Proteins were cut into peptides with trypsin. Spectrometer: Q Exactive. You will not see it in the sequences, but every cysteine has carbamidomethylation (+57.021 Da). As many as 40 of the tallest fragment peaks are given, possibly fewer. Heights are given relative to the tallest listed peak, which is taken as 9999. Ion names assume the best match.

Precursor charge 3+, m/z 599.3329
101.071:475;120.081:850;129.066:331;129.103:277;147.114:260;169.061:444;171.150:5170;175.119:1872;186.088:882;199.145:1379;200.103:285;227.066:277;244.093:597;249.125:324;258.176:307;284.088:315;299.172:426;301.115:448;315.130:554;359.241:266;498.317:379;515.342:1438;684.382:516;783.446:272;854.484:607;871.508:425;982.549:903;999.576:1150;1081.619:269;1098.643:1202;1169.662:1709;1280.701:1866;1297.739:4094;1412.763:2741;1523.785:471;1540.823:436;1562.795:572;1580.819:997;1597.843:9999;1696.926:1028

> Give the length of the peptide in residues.
The peptide is 17 residues long.

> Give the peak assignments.
y1+ +R	175.119
y4+ +AIR	515.342
y4++	258.176
y8+	871.508
y9+ +Q	999.576
y10+ +V	1098.643
y12+ +QA	1297.739
y13+ +D	1412.763
y14+ +Q	1540.823
y15+ +G	1597.843
y16+ +V	1696.926
b2+ +VV	199.145
y4-NH3+	498.317
y6-NH3+	684.382
y7-NH3+	783.446
y8-NH3+	854.484
y9-NH3+	982.549
y10-NH3+	1081.619
y12-NH3+	1280.701
y14-NH3+	1523.785
y15-NH3+	1580.819
a2+	171.150
GQ internal	186.088
QA internal	200.103
QD internal	244.093
QAV internal	299.172
GQD internal	301.115
DQA internal	315.130
immonium Q	101.071

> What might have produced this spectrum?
{"VVGQDQAVQAVADAIRR": "near certain, 99%"}

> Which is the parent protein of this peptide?
Chaperone protein ClpB (clpB, A0AA87TF51, Treponema medium), residues 574 to 590.